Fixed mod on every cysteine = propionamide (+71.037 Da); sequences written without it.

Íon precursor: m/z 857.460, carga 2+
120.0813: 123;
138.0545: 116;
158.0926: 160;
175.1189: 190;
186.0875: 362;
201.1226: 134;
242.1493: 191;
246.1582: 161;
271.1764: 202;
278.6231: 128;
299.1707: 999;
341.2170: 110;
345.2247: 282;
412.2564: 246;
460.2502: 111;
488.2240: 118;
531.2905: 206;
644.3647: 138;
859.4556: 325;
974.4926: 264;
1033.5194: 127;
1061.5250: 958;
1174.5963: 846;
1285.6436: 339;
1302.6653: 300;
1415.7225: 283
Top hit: NALLQLSDSQIADVAR
Probability correct: 0.99
Not ruled out: none found
Chemical formula: C72H124N22O26 | Theoretical neutral mass: 1712.9057 Da | Share of listed intensity explained: 86% | Backbone bonds with an ion: 13 of 15 | Residues whose order the peaks leave open: N1-A2, S9-Q10
Fragment annotation:
158.0926  a2
175.1189  y1
186.0875  b2
201.1226  int LS
242.1493  int LQ
246.1582  y2
271.1764  a3
299.1707  b3
345.2247  y3
412.2564  b4
460.2502  y4
531.2905  y5
644.3647  y6
859.4556  y8
974.4926  y9
1061.5250  y10
1174.5963  y11
1285.6436  y12-NH3
1302.6653  y12

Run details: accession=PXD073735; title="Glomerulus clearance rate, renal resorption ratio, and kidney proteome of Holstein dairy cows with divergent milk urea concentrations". The biological source of the sample is Bos taurus. Experimental condition: strain: German Holstein; material: kidney cortex and medulla; medium: total mixed ration, 15% crude protein. Protein cleavage by trypsin. Spectrometer: Q Exactive HF.